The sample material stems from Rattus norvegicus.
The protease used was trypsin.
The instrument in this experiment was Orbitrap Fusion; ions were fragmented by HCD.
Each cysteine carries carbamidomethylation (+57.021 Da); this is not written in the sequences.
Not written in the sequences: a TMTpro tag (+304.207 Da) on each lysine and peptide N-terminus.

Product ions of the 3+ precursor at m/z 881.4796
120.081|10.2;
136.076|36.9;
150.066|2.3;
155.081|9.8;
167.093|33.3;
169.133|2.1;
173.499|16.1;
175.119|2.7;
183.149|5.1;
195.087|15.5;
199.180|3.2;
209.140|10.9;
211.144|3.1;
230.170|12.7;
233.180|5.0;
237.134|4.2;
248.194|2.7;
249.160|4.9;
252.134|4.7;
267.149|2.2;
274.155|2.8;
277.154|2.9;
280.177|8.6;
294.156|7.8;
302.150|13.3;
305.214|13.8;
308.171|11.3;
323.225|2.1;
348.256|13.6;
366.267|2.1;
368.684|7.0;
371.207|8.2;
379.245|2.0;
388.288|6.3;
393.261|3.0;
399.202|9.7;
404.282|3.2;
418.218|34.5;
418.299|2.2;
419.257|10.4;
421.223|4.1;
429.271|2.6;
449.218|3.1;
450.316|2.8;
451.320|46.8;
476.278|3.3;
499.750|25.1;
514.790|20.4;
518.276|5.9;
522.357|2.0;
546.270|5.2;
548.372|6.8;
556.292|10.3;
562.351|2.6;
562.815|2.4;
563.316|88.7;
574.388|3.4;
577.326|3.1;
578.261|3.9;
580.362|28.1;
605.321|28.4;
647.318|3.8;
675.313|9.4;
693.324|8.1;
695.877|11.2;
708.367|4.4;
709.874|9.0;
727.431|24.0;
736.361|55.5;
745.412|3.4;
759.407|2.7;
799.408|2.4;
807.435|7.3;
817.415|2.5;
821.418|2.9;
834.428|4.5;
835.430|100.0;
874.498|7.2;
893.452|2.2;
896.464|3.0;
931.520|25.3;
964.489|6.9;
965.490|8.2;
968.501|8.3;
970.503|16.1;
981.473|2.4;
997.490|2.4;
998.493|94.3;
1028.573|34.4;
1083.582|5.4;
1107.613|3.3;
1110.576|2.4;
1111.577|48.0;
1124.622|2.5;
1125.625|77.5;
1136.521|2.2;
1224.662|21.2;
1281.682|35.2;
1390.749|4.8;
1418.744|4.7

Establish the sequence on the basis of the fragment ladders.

The precursor at m/z 881.4796 with charge 3+ has a neutral mass of 2641.417 Da.

Here is the y series, read from the C-terminus and starting from water plus a proton (19.018):
y1 451.320: +432.302 = K(+304.21)
y2 580.362: +129.042 = E
y3 727.431: +147.069 = F
y4 874.498: +147.067 = F
y5 931.520: +57.022 = G
y6 1028.573: +97.053 = P
y7 1125.625: +97.052 = P
Taking the last y ion from MH+ leaves 1516.80 = a stretch that the mass alone does not identify

Here is the b series, read from the N-terminus and starting from a proton (1.007):
b1 419.257: +418.250 = N with the terminal +304.21
b2 476.278: +57.021 = G
b3 605.321: +129.043 = E
b4 736.361: +131.040 = M
b5 835.430: +99.069 = V
b6 998.493: +163.063 = Y
b7 1111.577: +113.084 = L/I
b8 1224.662: +113.085 = L/I
b9 1281.682: +57.020 = G
b10 1418.744: +137.062 = H

Joining the ladders at b 1418.744 and y 1125.625: 99.06 = V

The assignment is NGEMVYIIGHVPPGFFEK, and calculation gives its mass as 2641.422 Da. Note that the steps do not separate L from I.

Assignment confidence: 99%
Identified fragments: {"y1": 451.32, "y2": 580.36, "y3": 727.43, "y4": 874.50, "y5": 931.52, "y6": 1028.57, "y6(2+)": 514.79, "y7": 1125.63, "y7(2+)": 563.32, "b1": 419.26, "b2": 476.28, "b3": 605.32, "b4": 736.36, "b5": 835.43, "b6": 998.49, "b7": 1111.58, "b8": 1224.66, "b9": 1281.68, "b10": 1418.74, "b10(2+)": 709.87, "b11(2+)": 759.41, "y2-18": 562.35, "y7-18": 1107.61, "b5-18": 817.42, "b6-17": 981.47, "a3": 577.33, "a4": 708.37, "a5": 807.44, "a6": 970.50, "a7": 1083.58, "a10": 1390.75, "internal PG": 155.08, "internal GH-28": 167.09, "internal GH": 195.09, "internal HV-28": 209.14, "internal HV": 237.13, "internal YI-28": 249.16, "internal PPG": 252.13, "internal YI": 277.15, "internal GHV": 294.16, "internal PGF": 302.15, "internal IGH": 308.17, "internal PPGF": 399.20, "internal PGFF": 449.22, "internal PPGFF": 546.27, "internal PGFFE": 578.26, "internal PPGFFE": 675.31, "imm F": 120.08, "imm Y": 136.08, "cleaved tag": 305.21}